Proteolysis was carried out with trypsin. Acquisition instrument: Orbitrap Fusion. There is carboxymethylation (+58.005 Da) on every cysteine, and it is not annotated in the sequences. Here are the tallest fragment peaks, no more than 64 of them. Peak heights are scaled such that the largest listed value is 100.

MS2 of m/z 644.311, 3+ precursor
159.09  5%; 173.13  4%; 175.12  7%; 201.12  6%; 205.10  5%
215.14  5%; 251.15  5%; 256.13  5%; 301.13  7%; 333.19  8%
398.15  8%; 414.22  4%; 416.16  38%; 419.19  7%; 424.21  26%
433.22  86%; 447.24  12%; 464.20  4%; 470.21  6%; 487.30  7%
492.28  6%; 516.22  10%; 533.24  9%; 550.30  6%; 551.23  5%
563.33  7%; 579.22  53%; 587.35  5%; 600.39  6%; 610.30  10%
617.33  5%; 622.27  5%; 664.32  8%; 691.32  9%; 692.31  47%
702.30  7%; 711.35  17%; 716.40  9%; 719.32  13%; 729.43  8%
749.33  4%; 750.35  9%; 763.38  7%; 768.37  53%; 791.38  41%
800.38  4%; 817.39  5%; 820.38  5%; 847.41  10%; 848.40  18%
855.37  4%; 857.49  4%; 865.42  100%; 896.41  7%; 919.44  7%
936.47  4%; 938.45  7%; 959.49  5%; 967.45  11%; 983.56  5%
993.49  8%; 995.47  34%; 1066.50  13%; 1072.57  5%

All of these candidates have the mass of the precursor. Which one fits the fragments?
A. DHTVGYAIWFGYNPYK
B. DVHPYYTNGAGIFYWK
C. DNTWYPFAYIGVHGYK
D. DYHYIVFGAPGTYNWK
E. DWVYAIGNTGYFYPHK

Option D: DYHYIVFGAPGTYNWK.

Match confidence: almost certain
Peaks accounted for: {"333.19": "y(2)", "447.24": "y(3)", "610.30": "y(4)", "711.35": "y(5)", "768.37": "y(6)", "865.42": "y(7)", "433.22": "y(7)²⁺", "936.47": "y(8)", "993.49": "y(9)", "416.16": "b(3)", "579.22": "b(4)", "692.31": "b(5)", "791.38": "b(6)", "938.45": "b(7)", "995.47": "b(8)", "1066.50": "b(9)", "750.35": "y(6)-H2O", "847.41": "y(7)-H2O", "848.40": "y(7)-NH3", "424.21": "y(7)-H2O²⁺", "919.44": "y(8)-NH3", "398.15": "b(3)-H2O", "551.23": "a(4)", "664.32": "a(5)", "763.38": "a(6)", "205.10": "internal FG", "256.13": "internal PGT", "301.13": "internal YH", "414.22": "internal HYI", "464.20": "internal YHY", "533.24": "internal PGTYN", "719.32": "internal PGTYNW", "159.09": "immonium W"}
Probably mixed in: HLLQAPLDDAQEILQAR, charge 3, m/z 644.35; its peaks: y(1) 175.12, b(2) 251.15, y(4) 487.30, b(5) 563.33, y(5) 600.39, y(6) 729.43, y(7) 857.49